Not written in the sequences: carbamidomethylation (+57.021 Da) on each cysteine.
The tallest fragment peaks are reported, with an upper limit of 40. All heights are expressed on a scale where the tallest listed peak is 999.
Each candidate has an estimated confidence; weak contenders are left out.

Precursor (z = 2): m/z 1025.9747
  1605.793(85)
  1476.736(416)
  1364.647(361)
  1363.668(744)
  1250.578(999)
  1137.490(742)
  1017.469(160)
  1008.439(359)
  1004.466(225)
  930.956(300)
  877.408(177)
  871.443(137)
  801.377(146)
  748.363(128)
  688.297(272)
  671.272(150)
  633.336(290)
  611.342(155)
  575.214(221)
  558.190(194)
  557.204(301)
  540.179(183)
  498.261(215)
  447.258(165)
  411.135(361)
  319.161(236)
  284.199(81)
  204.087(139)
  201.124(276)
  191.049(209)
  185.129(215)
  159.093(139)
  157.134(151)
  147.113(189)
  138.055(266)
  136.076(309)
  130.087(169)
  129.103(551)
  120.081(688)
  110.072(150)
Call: [Carbamyl]-M[Oxidation]GPTELLIEMEDWKGDK
Certainty: secure, 99%
Modified residues: carbamylation on the N-terminus and oxidation on M1
Molecular formula: C88H139N21O31S2
Precursor mass error: -1.9 ppm
Explained intensity: 62%
Cleavages seen: 13 of 16
Measured neutral mass: 2049.935 Da
Peaks accounted for: y1-H2O = 129.10, y1-NH3 = 130.09, y1 = 147.11, imm(W) = 159.09, b1 = 191.05, y3 = 319.16, y4 = 447.26, b5-H2O = 557.20, b5 = 575.21, y5 = 633.34, b6 = 688.30, y6 = 748.36, b7 = 801.38, y7 = 877.41, y16^2 = 930.96, y8 = 1008.44, precursor-NH3^2 = 1017.47, y9 = 1137.49, y10 = 1250.58, y11 = 1363.67, y12 = 1476.74, y13 = 1605.79

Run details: The sample derives from Homo sapiens. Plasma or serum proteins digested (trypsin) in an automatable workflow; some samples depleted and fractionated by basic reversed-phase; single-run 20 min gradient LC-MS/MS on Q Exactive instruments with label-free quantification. Digestion enzyme: trypsin. Fragmentation by HCD.